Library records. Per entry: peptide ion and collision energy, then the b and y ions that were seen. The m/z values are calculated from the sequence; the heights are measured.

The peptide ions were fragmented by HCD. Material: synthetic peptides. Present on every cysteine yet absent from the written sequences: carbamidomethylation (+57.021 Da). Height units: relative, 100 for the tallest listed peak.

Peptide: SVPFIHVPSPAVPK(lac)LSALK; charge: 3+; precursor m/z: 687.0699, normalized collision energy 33
#1 147.1128=5% = y1
#2 187.1077=10% = b2
#3 260.1969=2% = y2
#4 284.1605=1% = b3
#5 331.2340=2% = y3
#6 414.7631=37% = y7²⁺
#7 418.2660=7% = y4
#8 431.2289=1% = b4
#9 439.2502=1% = b8²⁺
#10 464.2973=2% = y8²⁺
#11 531.3501=8% = y5
#12 544.3130=1% = b5
#13 548.3422=2% = y10²⁺
#14 681.3719=4% = b6
#15 731.4662=4% = y6
#16 758.4483=1% = y14²⁺
#17 780.4403=9% = b7
#18 828.5189=100% = y7
#19 877.4930=1% = b8
#20 927.5873=8% = y8
#21 937.0509=2% = y17²⁺
#22 964.5251=2% = b9
#23 998.6245=3% = y9
#24 1095.6772=6% = y10
#25 1132.6150=5% = b11
#26 1182.7092=1% = y11
#27 1231.6833=1% = b12
#28 1279.7620=33% = y12
#29 1378.8304=3% = y13
#30 1515.8893=1% = y14

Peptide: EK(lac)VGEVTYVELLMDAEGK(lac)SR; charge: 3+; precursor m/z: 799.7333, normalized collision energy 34
#1 175.1190=29% = y1
#2 262.1510=21% = y2
#3 330.1660=14% = b2
#4 429.2344=10% = b3
#5 462.2671=10% = y3
#6 486.2558=7% = b4
#7 489.7426=7% = b8²⁺
#8 519.2885=49% = y4
#9 539.2768=26% = b9²⁺
#10 603.7981=5% = b10²⁺
#11 615.2985=7% = b5
#12 648.3311=31% = y5
#13 714.3668=14% = b6
#14 719.3682=65% = y6
#15 815.4146=20% = b7
#16 834.3952=87% = y7
#17 965.4357=100% = y8
#18 978.4778=31% = b8
#19 1068.5245=3% = b18²⁺
#20 1077.5463=11% = b9
#21 1078.5198=48% = y9
#22 1191.6038=13% = y10
#23 1206.5889=19% = b10
#24 1319.6730=4% = b11
#25 1320.6464=15% = y11
#26 1419.7148=4% = y12

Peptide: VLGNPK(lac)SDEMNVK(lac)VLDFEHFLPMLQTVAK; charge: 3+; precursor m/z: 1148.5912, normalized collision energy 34
#1 147.1128=17% = y1
#2 213.1598=54% = b2
#3 218.1499=32% = y2
#4 270.1812=59% = b3
#5 317.2183=13% = y3
#6 384.2242=20% = b4
#7 418.2660=25% = y4
#8 444.2546=4% = y8²⁺
#9 481.2769=4% = b5
#10 546.3246=13% = y5
#11 642.8603=4% = y11²⁺
#12 659.4086=12% = y6
#13 681.3930=7% = b6
#14 790.4492=3% = y7
#15 887.5019=100% = y8
#16 894.9713=5% = y15²⁺
#17 944.5055=4% = y16²⁺
#18 1000.5859=24% = y9
#19 1012.4946=6% = b9
#20 1044.5636=11% = y17²⁺
#21 1147.6544=23% = y10
#22 1151.1193=6% = y19²⁺
#23 1216.6394=5% = y20²⁺
#24 1284.7133=22% = y11
#25 1356.6464=4% = b12
#26 1382.1902=10% = y23²⁺
#27 1413.7559=10% = y12
#28 1449.7245=3% = b24²⁺
#29 1530.7747=5% = y25²⁺
#30 1560.8243=13% = y13
#31 1675.8512=16% = y14
#32 1788.9353=17% = y15
#33 1888.0037=9% = y16

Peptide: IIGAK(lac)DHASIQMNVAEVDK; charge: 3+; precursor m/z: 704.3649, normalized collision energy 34
#1 147.1128=62% = y1
#2 227.1754=39% = b2
#3 262.1397=52% = y2
#4 284.1969=10% = b3
#5 361.2082=43% = y3
#6 490.2508=24% = y4
#7 561.2878=59% = y5
#8 617.3108=5% = y11²⁺
#9 660.3563=29% = y6
#10 721.3588=6% = y13²⁺
#11 774.3992=32% = y7
#12 778.8723=6% = y14²⁺
#13 811.4219=11% = b15²⁺
#14 878.9304=14% = y15²⁺
#15 905.4397=34% = y8
#16 914.4489=6% = y16²⁺
#17 942.9597=100% = y17²⁺
#18 965.5051=20% = b9
#19 999.5016=14% = y18²⁺
#20 1033.4983=27% = y9
#21 1146.5823=19% = y10
#22 1233.6144=38% = y11
#23 1304.6515=30% = y12
#24 1441.7104=11% = y13
#25 1556.7373=7% = y14

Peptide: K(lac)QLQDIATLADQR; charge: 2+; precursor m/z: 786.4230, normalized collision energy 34
#1 175.1190=14% = y1
#2 303.1775=100% = y2
#3 329.1819=91% = b2
#4 352.1903=2% = y6²⁺
#5 418.2045=9% = y3
#6 442.2660=36% = b3
#7 489.2416=15% = y4
#8 570.3246=5% = b4
#9 602.3256=11% = y5
#10 685.3515=8% = b5
#11 703.3734=26% = y6
#12 774.4105=54% = y7
#13 869.4727=3% = b7
#14 887.4945=38% = y8
#15 1002.5214=52% = y9
#16 1130.5801=54% = y10
#17 1243.6641=77% = y11
#18 1371.7227=6% = y12

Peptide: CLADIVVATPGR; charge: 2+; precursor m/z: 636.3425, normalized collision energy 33
#1 175.1190=24% = y1
#2 274.1220=48% = b2
#3 329.1932=25% = y3
#4 345.1591=35% = b3
#5 430.2408=17% = y4
#6 460.1860=52% = b4
#7 501.2780=37% = y5
#8 556.3271=2% = y11²⁺
#9 573.2701=8% = b5
#10 600.3464=69% = y6
#11 672.3385=4% = b6
#12 699.4148=96% = y7
#13 812.4988=40% = y8
#14 927.5258=61% = y9
#15 998.5629=100% = y10
#16 1111.6470=14% = y11

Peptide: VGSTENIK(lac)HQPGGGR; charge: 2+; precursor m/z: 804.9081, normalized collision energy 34
#1 157.0972=5% = b2
#2 175.1190=4% = y1
#3 232.1404=2% = y2
#4 244.1292=2% = b3
#5 289.1619=4% = y3
#6 345.1768=2% = b4
#7 346.1833=6% = y4
#8 354.6805=1% = y7²⁺
#9 443.2361=100% = y5
#10 454.7385=3% = y8²⁺
#11 474.2195=3% = b5
#12 511.2805=2% = y9²⁺
#13 568.3020=5% = y10²⁺
#14 571.2947=30% = y6
#15 588.2624=4% = b6
#16 632.8233=4% = y11²⁺
#17 683.3471=6% = y12²⁺
#18 701.3464=7% = b7
#19 708.3536=60% = y7
#20 717.8522=1% = b14²⁺
#21 726.8631=7% = y13²⁺
#22 755.3738=12% = y14²⁺
#23 901.4625=4% = b8
#24 908.4697=57% = y8
#25 1021.5538=16% = y9
#26 1038.5215=12% = b9
#27 1135.5967=21% = y10
#28 1166.5801=16% = b10
#29 1264.6393=10% = y11
#30 1320.6543=1% = b12
#31 1365.6870=2% = y12
#32 1434.6971=1% = b14
#33 1452.7190=2% = y13
#34 1509.7405=1% = y14

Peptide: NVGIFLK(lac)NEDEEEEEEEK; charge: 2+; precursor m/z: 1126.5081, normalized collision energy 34
#1 147.1128=12% = y1
#2 214.1186=100% = b2
#3 271.1401=87% = b3
#4 276.1554=10% = y2
#5 384.2242=16% = b4
#6 405.1980=8% = y3
#7 531.2925=5% = b5
#8 534.2406=17% = y4
#9 663.2832=17% = y5
#10 792.3257=16% = y6
#11 921.3683=17% = y7
#12 1050.4110=17% = y8
#13 1165.4379=13% = y9
#14 1294.4805=13% = y10
#15 1408.5234=36% = y11
#16 1608.6395=19% = y12
#17 1721.7236=13% = y13

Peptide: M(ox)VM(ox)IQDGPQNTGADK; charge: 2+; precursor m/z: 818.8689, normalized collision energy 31
#1 147.1128=34% = y1
#2 247.1111=50% = b2
#3 262.1397=31% = y2
#4 333.1768=8% = y3
#5 390.1983=14% = y4
#6 394.1465=76% = b3
#7 491.2460=18% = y5
#8 507.2306=27% = b4
#9 605.2889=20% = y6
#10 622.2993=2% = y12²⁺
#11 635.2891=2% = b5
#12 695.8170=3% = y13²⁺
#13 745.3512=27% = y14²⁺
#14 830.4003=20% = y8
#15 887.4218=77% = y9
#16 904.3903=100% = b8
#17 1002.4487=38% = y10
#18 1130.5072=16% = y11
#19 1243.5913=8% = y12
#20 1390.6267=7% = y13

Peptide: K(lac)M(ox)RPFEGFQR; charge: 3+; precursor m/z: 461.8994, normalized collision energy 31
#1 175.1190=52% = y1
#2 225.6266=9% = y3²⁺
#3 252.6336=22% = b3²⁺
#4 254.1373=7% = y4²⁺
#5 301.1600=3% = b4²⁺
#6 303.1775=30% = y2
#7 348.1588=9% = b2
#8 374.6942=12% = b5²⁺
#9 439.2155=19% = b6²⁺
#10 440.7192=12% = y7²⁺
#11 450.2459=22% = y3
#12 467.7262=2% = b7²⁺
#13 504.2599=10% = b3
#14 507.2674=100% = y4
#15 518.7698=69% = y8²⁺
#16 592.2875=56% = y9²⁺
#17 605.2897=3% = b9²⁺
#18 636.3100=49% = y5
#19 748.3810=7% = b5
#20 783.3784=15% = y6
#21 877.4236=1% = b6
#22 880.4312=12% = y7
#23 934.4451=2% = b7
#24 1081.5135=1% = b8